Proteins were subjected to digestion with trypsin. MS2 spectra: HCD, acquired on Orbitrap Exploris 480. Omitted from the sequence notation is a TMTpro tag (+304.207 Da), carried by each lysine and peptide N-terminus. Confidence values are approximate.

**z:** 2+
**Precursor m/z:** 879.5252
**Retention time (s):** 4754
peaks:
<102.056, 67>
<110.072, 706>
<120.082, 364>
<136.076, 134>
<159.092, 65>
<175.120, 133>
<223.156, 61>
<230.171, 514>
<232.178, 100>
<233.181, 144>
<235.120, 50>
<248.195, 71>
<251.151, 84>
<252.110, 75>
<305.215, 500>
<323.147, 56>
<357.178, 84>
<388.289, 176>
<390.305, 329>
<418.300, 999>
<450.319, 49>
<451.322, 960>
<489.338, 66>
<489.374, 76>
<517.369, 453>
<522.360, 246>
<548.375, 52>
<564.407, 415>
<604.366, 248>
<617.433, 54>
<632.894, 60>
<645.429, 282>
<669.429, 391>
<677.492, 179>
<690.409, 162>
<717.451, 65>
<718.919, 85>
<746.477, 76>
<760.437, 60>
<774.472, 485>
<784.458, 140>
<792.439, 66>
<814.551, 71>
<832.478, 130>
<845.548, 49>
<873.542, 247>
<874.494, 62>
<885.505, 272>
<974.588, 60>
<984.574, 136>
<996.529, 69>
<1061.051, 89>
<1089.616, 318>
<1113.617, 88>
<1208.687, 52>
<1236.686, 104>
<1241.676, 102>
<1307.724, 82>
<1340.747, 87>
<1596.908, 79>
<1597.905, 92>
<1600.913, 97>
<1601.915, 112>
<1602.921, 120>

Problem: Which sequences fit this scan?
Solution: {"LVQEVTDFAK": 0.99}

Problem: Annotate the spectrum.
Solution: 102.056 Imm-E, 120.082 Imm-F, 305.215 tag ion, 357.178 internal VQE, 390.305 a(1), 418.300 b(1), 451.322 y(1), 489.374 a(2), 517.369 b(2), 522.360 y(2), 617.433 a(3), 645.429 b(3), 669.429 y(3), 746.477 a(4), 774.472 b(4), 784.458 y(4), 845.548 a(5), 873.542 b(5), 885.505 y(5), 974.588 b(6), 984.574 y(6), 1089.616 b(7), 1113.617 y(7), 1208.687 a(8), 1236.686 b(8), 1241.676 y(8), 1307.724 b(9), 1340.747 y(9)

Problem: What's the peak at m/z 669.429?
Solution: m/z 669.429 represents y(3), namely the last 3 residues (FAK), charge 1+.